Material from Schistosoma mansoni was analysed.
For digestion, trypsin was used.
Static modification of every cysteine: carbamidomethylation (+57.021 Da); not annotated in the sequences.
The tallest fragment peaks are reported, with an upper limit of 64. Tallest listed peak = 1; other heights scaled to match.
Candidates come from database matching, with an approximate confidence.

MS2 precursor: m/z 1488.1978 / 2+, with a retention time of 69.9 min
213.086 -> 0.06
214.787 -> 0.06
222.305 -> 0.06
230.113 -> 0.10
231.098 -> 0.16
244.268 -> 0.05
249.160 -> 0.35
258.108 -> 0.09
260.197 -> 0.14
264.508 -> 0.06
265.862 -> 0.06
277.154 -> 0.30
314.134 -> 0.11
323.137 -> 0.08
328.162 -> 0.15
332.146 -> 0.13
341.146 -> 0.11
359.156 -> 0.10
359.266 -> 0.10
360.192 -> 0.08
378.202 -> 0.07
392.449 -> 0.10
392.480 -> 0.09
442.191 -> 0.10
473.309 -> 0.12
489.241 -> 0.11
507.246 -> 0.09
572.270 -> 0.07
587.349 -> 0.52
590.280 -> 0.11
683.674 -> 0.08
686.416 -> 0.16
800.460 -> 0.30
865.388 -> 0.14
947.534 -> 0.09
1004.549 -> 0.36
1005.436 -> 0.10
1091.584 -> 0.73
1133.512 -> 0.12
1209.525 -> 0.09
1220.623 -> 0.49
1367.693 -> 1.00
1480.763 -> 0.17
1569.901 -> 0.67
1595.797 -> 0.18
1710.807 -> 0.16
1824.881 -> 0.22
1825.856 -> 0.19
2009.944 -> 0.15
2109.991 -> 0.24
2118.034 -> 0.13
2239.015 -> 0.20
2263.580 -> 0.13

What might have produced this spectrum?
YLTETQETGQNDDIFESGFNVNNVLK
Estimated confidence: almost certain, 99%

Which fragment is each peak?
260.197 y2; 359.266 y3; 473.309 y4; 587.349 y5; 686.416 y6; 800.460 y7; 947.534 y8; 1004.549 y9; 1091.584 y10; 1220.623 y11; 1367.693 y12; 1480.763 y13; 1595.797 y14; 1710.807 y15; 1824.881 y16; 2009.944 y18; 277.154 b2; 378.202 b3; 507.246 b4; 865.388 b7; 360.192 b3-H2O; 489.241 b4-H2O; 590.280 b5-H2O; 1005.436 b9-H2O; 1133.512 b10-H2O; 249.160 a2; 213.086 int(TE-H2O); 230.113 int(TQ); 231.098 int(TE); 258.108 int(QE); 314.134 int(TET-H2O); 328.162 int(NVN); 332.146 int(TET); 341.146 int(ETQ-H2O); 359.156 int(ETQ)

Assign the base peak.
At m/z 1367.693 the ion is y12, which denotes the last 12 residues (FESGFNVNNVLK), charge 1+.